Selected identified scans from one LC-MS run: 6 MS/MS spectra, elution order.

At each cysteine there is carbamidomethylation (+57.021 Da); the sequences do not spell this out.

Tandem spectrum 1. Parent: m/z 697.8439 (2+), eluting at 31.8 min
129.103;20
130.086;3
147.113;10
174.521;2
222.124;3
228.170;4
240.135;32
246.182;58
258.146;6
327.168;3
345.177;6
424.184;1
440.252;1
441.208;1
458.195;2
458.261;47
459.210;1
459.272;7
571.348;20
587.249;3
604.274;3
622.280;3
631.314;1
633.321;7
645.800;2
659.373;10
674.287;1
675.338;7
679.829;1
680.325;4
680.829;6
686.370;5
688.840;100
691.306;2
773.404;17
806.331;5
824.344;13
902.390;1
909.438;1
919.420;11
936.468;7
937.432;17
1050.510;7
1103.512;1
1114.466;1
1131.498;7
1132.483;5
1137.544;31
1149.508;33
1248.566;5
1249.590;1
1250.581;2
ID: EKSNYSDIPDVK
Confidence: firm, 99%
Taxon: Homo sapiens | Stretches of unproven order: P9-D10
Labelled peaks: {"688.840": "p-H2O(2+)", "246.182": "y2", "458.261": "y4", "1149.508": "b10", "240.135": "b2-H2O", "1137.544": "y10", "571.348": "y5", "129.103": "y1-H2O", "773.404": "y7", "937.432": "b8", "824.344": "b7", "919.420": "b8-H2O", "147.113": "y1", "1131.498": "b10-H2O", "1050.510": "y9", "633.321": "y11(2+)", "936.468": "y8", "258.146": "b2", "345.177": "b3", "1132.483": "b10-NH3", "806.331": "b7-H2O", "1248.566": "b11", "686.370": "y6", "228.170": "y2-H2O", "130.086": "y1-NH3", "604.274": "b5-H2O", "622.280": "b5", "327.168": "b3-H2O", "691.306": "b6-H2O", "441.208": "b4-H2O", "440.252": "y4-H2O", "909.438": "a8"}

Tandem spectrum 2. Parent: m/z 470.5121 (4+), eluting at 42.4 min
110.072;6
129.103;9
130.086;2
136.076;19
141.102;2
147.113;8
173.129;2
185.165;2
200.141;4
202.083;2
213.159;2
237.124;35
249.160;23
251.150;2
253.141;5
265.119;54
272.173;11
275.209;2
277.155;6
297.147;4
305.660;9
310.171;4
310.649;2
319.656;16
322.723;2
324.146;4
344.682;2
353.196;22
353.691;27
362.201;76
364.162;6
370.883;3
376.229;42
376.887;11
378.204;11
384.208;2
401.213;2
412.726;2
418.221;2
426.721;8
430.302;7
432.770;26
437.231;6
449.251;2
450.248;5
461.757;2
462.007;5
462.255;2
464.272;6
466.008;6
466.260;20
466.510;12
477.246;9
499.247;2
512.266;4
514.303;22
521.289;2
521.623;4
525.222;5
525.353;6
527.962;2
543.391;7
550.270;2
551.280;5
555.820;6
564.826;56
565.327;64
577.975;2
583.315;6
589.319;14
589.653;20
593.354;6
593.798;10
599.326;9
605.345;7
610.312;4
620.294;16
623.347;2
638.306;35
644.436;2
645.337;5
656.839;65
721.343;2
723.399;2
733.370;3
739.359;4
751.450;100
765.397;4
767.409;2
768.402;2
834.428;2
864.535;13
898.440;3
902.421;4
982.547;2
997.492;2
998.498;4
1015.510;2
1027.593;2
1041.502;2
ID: LWHNSITYIPEHIKK
Confidence: firm, 99%
Taxon: Homo sapiens | Stretches of unproven order: W2-H3, N4-S5, P10-E11, H12-I13
Labelled peaks: {"751.450": "y6", "565.327": "y9(2+) isotope", "564.826": "y9(2+)", "265.119": "internal TY", "376.229": "y6(2+)", "237.124": "internal TY-CO", "638.306": "b5", "432.770": "y7(2+)", "249.160": "internal YI-CO", "514.303": "y8(2+)", "589.653": "y14(3+) isotope", "466.260": "p-NH3(4+)", "136.076": "Y immonium", "319.656": "b5(2+)", "620.294": "b5-H2O", "589.319": "y14(3+)", "864.535": "y7", "466.510": "p-NH3(4+) isotope", "272.173": "a2", "376.887": "y9(3+)", "378.204": "internal ITY", "129.103": "y1-H2O", "477.246": "internal IPEH", "147.113": "y1", "426.721": "b7(2+)", "605.345": "internal PEHIK", "437.231": "b3", "525.353": "y4", "466.008": "p-H2O(4+)", "277.155": "internal YI", "110.072": "H immonium", "555.820": "y9-H2O(2+)", "364.162": "internal PEH", "525.222": "internal WHNS", "610.312": "a5", "324.146": "internal WH", "1027.593": "y8", "275.209": "y2", "834.428": "b7-H2O", "997.492": "b8-H2O", "499.247": "b8-H2O(2+)", "130.086": "y1-NH3", "251.150": "internal HI", "310.649": "b5-H2O(2+)", "1015.510": "b8", "202.083": "internal NS"}

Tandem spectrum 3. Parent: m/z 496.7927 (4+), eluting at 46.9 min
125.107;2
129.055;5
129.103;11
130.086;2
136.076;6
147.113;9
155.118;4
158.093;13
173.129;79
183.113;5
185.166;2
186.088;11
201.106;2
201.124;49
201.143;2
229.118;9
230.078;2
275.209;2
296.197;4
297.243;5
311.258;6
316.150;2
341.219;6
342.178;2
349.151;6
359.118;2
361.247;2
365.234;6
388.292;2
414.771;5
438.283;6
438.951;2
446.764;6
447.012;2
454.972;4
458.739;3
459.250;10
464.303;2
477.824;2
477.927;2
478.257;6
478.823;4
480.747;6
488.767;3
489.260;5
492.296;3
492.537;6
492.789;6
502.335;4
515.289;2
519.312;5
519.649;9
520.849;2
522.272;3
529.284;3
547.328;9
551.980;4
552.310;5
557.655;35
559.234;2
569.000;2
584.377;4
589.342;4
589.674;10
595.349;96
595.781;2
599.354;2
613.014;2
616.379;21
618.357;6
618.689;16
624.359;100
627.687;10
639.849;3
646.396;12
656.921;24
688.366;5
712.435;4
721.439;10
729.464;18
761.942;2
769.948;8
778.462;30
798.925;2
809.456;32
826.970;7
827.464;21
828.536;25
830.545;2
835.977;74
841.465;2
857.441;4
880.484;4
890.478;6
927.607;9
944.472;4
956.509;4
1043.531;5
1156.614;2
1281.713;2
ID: LSLDNEGSKLVVLNNLKK
Confidence: firm, 99%
Taxon: Homo sapiens | Stretches of unproven order: G7-K9
Labelled peaks: {"624.359": "y17(3+)", "595.349": "y16(3+)", "173.129": "a2", "835.977": "y15(2+)", "201.124": "b2", "557.655": "y15(3+)", "778.462": "y14(2+)", "828.536": "y7", "656.921": "y12(2+)", "616.379": "y5", "827.464": "y15-NH3(2+)", "729.464": "y6", "129.103": "y1-H2O", "721.439": "y13(2+)", "229.118": "internal LD", "147.113": "y1", "927.607": "y8", "769.948": "y14-NH3(2+)", "826.970": "y15-H2O(2+)", "492.537": "p-NH3(4+)", "365.234": "y6(2+)", "438.283": "y12(3+)", "446.764": "y16(4+)", "492.789": "p-NH3(4+) isotope", "414.771": "y7(2+)", "183.113": "b2-H2O", "519.312": "y14(3+)", "944.472": "b9", "502.335": "y4", "296.197": "b3-H2O", "712.435": "y6-NH3", "529.284": "b10(2+)", "492.296": "p-H2O(4+)", "342.178": "internal LNN", "316.150": "internal SLD", "520.849": "y9(2+)", "599.354": "y5-NH3", "275.209": "y2", "447.012": "y16(4+) isotope", "464.303": "y8(2+)", "1156.614": "b11", "230.078": "internal DN", "359.118": "internal DNE", "130.086": "y1-NH3", "388.292": "y3"}

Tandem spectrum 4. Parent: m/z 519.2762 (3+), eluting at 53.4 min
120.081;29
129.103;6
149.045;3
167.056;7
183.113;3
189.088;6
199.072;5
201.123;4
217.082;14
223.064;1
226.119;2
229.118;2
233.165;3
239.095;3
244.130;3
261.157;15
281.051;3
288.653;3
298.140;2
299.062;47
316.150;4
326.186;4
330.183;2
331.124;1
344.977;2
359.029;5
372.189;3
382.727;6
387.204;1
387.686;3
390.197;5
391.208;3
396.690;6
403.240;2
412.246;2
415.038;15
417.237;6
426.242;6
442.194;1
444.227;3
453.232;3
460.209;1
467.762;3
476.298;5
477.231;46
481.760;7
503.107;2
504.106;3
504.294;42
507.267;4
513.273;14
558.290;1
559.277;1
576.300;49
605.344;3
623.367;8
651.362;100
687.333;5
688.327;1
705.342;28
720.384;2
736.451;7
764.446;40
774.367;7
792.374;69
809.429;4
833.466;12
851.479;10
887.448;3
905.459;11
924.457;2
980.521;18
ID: RFSIFLSEVSENK
Confidence: firm, 99%
Taxon: Homo sapiens | Stretches of unproven order: R1-S3, N12-K13
Labelled peaks: {"651.362": "b5", "792.374": "y7", "576.300": "y5", "477.231": "y4", "504.294": "b4", "764.446": "b6", "120.081": "F immonium", "705.342": "y6", "980.521": "b8", "261.157": "y2", "513.273": "p-H2O(3+)", "217.082": "internal SE", "833.466": "b7-H2O", "905.459": "y8", "851.479": "b7", "623.367": "a5", "481.760": "b8-H2O(2+)", "736.451": "a6", "774.367": "y7-H2O", "189.088": "internal SE-CO", "396.690": "y7(2+)", "417.237": "b7-H2O(2+)", "426.242": "b7(2+)", "129.103": "y1-H2O", "382.727": "b6(2+)", "687.333": "y6-H2O", "390.197": "y3", "199.072": "internal SE-H2O", "476.298": "a4", "326.186": "b5(2+)", "201.123": "internal SI", "316.150": "internal SEV", "453.232": "y8(2+)", "391.208": "b3", "183.113": "internal SI-H2O", "372.189": "y3-H2O", "288.653": "y5(2+)", "444.227": "y8-H2O(2+)", "887.448": "y8-H2O", "244.130": "y2-NH3", "387.686": "y7-H2O(2+)", "229.118": "internal EV", "298.140": "internal SEV-H2O", "558.290": "y5-H2O", "460.209": "y4-NH3", "559.277": "y5-NH3", "331.124": "internal SEN"}

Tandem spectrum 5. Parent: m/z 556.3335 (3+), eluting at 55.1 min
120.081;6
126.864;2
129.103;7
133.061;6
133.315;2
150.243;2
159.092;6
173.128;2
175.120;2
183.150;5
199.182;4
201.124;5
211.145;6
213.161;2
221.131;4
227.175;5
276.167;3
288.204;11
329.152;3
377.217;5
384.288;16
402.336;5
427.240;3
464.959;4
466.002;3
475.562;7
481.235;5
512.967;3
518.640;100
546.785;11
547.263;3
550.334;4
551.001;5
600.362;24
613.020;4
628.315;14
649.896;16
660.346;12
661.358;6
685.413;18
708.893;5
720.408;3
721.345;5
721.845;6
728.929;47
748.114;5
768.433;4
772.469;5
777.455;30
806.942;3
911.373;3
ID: LPSAVSQLVNLKELR
Confidence: firm, 99%
Taxon: Homo sapiens | Stretches of unproven order: S6-V9, N10-E13
Labelled peaks: {"518.640": "y14(3+)", "728.929": "y13(2+)", "777.455": "y14(2+)", "600.362": "y10(2+)", "685.413": "y12(2+)", "649.896": "y11(2+)", "288.204": "y2", "211.145": "b2", "183.150": "a2", "772.469": "y6", "550.334": "p-H2O(3+)", "175.120": "y1"}

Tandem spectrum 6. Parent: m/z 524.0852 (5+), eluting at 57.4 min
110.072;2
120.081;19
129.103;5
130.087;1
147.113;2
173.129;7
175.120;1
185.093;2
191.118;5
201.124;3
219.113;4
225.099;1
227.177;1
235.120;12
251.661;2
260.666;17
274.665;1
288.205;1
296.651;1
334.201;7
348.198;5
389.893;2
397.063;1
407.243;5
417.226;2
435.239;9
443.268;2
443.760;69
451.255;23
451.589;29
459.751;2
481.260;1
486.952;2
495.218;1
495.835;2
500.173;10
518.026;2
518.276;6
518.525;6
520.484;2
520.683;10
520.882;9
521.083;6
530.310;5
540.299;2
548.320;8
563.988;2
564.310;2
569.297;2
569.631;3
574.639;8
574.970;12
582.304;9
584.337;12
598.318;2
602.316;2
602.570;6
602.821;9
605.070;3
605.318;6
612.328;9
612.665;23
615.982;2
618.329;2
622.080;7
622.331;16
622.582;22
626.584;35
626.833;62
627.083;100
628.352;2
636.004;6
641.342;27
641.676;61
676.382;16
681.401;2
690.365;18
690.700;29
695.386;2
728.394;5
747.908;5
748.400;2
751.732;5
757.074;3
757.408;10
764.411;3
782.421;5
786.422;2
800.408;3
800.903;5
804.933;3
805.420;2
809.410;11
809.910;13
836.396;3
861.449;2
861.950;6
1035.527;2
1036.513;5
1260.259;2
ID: IPHSIFSLNNLHELDLRENNLK
Confidence: good, 90%
Taxon: Homo sapiens | Stretches of unproven order: I1-H3, N9-H12, E13-D15, L16-N19, N20-L21
Labelled peaks: {"443.760": "y7(2+)", "641.676": "y16(3+) isotope", "690.700": "y17(3+) isotope", "641.342": "y16(3+)", "120.081": "F immonium", "690.365": "y17(3+)", "622.331": "y10(2+)", "574.970": "y14(3+) isotope", "520.683": "p-NH3(5+)", "435.239": "b4", "520.882": "p-NH3(5+) isotope", "612.328": "y15(3+)", "582.304": "internal PHSIF", "574.639": "y14(3+)", "548.320": "b5", "521.083": "p-NH3(5+) 2nd isotope", "407.243": "a4", "530.310": "b5-H2O", "129.103": "y1-H2O", "782.421": "b7", "348.198": "b3", "757.074": "y19(3+)", "764.411": "b7-H2O", "861.449": "y14(2+)", "417.226": "b4-H2O", "147.113": "y1", "748.400": "b19(3+)", "695.386": "b6", "110.072": "H immonium", "520.484": "p-H2O(5+)", "130.087": "y1-NH3", "495.218": "internal HELD", "274.665": "b5(2+)"}

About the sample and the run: The sample originates from Homo sapiens. The digest was prepared with trypsin. Fragmentation used: HCD.